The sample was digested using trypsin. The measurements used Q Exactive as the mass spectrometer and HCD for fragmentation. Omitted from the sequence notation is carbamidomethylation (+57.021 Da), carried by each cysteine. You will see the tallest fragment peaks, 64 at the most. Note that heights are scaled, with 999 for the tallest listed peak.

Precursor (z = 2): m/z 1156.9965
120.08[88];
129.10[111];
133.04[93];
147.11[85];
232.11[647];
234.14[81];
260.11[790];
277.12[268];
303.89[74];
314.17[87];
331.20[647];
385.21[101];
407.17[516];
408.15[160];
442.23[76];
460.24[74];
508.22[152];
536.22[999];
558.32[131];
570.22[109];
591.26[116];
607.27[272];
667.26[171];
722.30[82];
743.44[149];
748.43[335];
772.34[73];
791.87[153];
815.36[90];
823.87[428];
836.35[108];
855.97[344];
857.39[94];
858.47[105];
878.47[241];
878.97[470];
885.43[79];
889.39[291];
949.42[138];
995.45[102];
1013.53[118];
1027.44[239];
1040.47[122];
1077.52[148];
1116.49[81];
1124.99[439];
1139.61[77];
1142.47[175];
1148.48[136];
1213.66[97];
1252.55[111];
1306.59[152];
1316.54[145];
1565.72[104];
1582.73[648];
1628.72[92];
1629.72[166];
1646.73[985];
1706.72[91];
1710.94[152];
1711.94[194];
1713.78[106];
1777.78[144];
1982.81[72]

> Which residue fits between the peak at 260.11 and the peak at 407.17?
The step is 147.06; phenylalanine (F) has residue mass 147.07 and matches it.

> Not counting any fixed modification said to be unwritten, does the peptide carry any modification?
Yes, the following: oxidation on M15.

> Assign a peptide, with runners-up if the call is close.
CVFEMPNENDKLNDM[+15.9949]EPSK (secure)

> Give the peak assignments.
536.22 b_4, 1646.73 y_14, 260.11 b_2, 1582.73 y_14-64, 232.11 a_2, 331.20 y_3, 407.17 b_3, 1124.99 precursor-64(2+), 823.87 y_14(2+), 889.39 y_15(2+), 607.27 y_5, 277.12 int. FE, 1027.44 y_17(2+), 667.26 b_5, 1629.72 y_14-17, 791.87 y_14-64(2+), 508.22 a_4, 1306.59 y_11, 1077.52 y_9, 1777.78 y_15, 949.42 y_8, 1148.48 precursor-17(2+), 1013.53 y_9-64, 129.10 y_1-18, 570.22 int. PNEND, 836.35 y_7, 1713.78 y_15-64, 995.45 y_17-64(2+), 857.39 y_15-64(2+), 133.04 a_1, 1628.72 y_14-18, 1706.72 b_14, 815.36 y_14-17(2+), 120.08 imm(F), 314.17 y_3-17, 147.11 y_1, 722.30 y_6, 234.14 y_2, 885.43 y_8-64, 442.23 y_4-18, 460.24 y_4, 772.34 y_7-64

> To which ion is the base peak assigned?
The ion b_4 gives the peak at m/z 536.22; it corresponds to the first 4 residues (CVFE), charge 1+.

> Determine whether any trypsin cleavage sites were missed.
Cleavage was missed after K11, for a total of 1.

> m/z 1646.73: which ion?
Assignment for m/z 1646.73: y_14, i.e. the last 14 residues (PNENDKLNDMEPSK), charge 1+.